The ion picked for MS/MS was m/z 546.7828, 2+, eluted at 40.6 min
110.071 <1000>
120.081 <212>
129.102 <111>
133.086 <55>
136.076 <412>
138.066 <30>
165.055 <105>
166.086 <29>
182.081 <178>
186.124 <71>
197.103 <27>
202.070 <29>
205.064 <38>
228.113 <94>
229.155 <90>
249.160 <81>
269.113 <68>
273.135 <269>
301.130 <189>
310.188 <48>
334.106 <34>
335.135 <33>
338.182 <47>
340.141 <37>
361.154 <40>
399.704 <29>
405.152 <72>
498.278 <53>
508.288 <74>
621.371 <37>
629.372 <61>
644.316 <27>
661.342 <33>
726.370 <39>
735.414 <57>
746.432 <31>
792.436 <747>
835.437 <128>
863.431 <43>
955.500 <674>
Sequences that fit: {"HYGNLGRLY": "99%"}
Modified residues: none
Precursor mass error: -0.2 ppm
Explained intensity: 69%
Backbone bonds with an ion: 7 of 8
Protein match: Amyloid protein-binding protein 2 (APPBP2, Q92624)
Organism: Homo sapiens
Measured neutral mass: 1091.551 Da
Order not shown by the fragments: G6-R7
Interpreted peaks:
110.071: imm(H)
136.076: imm(Y)
182.081: y1
273.135: a2
301.130: b2
335.135: internal YGN
340.141: b3-18
399.704: b7^2
508.288: y4
621.371: y5
735.414: y6
792.436: y7
955.500: y8

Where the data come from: Biological source: Homo sapiens. Conditions of this sample: material: lung tumor tissue; clinical group: non-small cell lung carcinoma; extract: MHC class I immunoprecipitation (W6/32), eluted peptides. The peptides were not produced by a protease digestion step. For these measurements the instrument was orbitrap.